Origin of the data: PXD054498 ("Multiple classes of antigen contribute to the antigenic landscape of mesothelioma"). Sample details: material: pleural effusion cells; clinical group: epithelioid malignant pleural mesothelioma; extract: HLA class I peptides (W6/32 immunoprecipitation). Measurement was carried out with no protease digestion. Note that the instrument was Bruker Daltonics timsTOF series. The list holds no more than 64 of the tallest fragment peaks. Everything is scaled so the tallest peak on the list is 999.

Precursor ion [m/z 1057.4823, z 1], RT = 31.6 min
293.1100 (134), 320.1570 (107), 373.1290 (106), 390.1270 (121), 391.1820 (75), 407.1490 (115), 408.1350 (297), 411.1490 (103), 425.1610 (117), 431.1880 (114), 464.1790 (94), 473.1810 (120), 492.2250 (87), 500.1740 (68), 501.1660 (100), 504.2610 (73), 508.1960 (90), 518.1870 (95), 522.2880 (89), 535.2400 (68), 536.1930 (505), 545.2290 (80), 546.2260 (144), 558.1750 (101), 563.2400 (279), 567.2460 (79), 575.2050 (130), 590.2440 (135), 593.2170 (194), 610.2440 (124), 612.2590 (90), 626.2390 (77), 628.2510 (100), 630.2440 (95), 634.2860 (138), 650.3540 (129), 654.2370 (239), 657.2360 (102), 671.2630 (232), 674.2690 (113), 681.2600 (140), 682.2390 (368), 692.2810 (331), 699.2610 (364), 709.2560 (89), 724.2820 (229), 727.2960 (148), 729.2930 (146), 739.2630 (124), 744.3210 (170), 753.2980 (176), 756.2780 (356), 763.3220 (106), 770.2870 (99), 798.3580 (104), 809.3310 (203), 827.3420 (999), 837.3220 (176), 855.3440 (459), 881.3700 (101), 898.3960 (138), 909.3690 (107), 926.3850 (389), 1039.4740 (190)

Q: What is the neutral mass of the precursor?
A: Using (m/z − 1.00728) × 1, the mass is 1056.475 Da.

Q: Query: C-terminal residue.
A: L/I = leucine or isoleucine.

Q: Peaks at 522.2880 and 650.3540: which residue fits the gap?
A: Peak-to-peak difference 128.0660; matches glutamine (Q), residue mass 128.0586.

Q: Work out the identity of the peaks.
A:
293.1100,b2
320.1570,int. YGV
373.1290,int. EDQ
407.1490,int. DQY
408.1350,b3
464.1790,int. DQYG
508.1960,a4
518.1870,b4-18
522.2880,y5
536.1930,b4
650.3540,y6
671.2630,a5
682.2390,b5-17
699.2610,b5
739.2630,b6-17
756.2780,b6
827.3420,a7
837.3220,b7-18
855.3440,b7
898.3960,a8
909.3690,b8-17
926.3850,b8
1039.4740,prec-18

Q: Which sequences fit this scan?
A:
- YEDQYGVAL	99%

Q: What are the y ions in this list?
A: y5 and y6.